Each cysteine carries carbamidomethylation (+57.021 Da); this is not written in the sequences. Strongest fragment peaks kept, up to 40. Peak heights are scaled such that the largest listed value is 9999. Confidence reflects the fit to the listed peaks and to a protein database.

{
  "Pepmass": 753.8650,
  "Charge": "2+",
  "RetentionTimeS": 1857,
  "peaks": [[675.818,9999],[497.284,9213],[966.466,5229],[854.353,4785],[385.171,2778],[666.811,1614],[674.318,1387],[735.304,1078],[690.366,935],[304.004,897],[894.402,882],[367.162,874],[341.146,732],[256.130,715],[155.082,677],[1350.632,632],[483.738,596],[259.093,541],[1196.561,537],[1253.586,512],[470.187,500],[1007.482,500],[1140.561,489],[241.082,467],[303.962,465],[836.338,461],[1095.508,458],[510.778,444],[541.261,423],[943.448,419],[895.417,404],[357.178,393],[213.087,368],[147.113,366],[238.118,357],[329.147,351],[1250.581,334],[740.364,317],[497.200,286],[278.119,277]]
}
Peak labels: {"y5": 497.284, "y7 +QD": 740.364, "y9 +PE": 966.466, "y9²⁺": 483.738, "y10 +E": 1095.508, "y11 +T": 1196.561, "y12 +G": 1253.586, "y13 +P": 1350.632, "y13²⁺": 675.818, "b6": 541.261, "b9 +PEQ": 895.417, "y13-H2O²⁺": 666.811, "int PG": 155.082, "int DP": 213.087, "int PGT-H2O": 238.118, "int PGT": 256.130, "int QDP": 341.146, "int DPGP": 367.162, "int PGTE": 385.171, "int PEQD": 470.187}
ID: GVPGTEPEQDPGPRA
Match confidence: 99%
Alternative assignments: none
Formula: C63H99N19O24 | Calculated monoisotopic mass: 1505.7110 Da | Share of listed intensity explained: 70% | Bonds covered: 8 of 14 | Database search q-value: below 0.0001 | Species: Bos taurus | Observed mass: 1505.715 Da | Stretches of unproven order: G1-V2, P7-E8, P11-A15

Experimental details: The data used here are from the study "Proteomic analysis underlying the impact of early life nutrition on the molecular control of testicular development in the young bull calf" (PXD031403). The sample under study is from Bos taurus. Sample conditions: material: testes parenchyma. The peptides result from digestion with trypsin. Instrument: Q Exactive; fragmentation: HCD.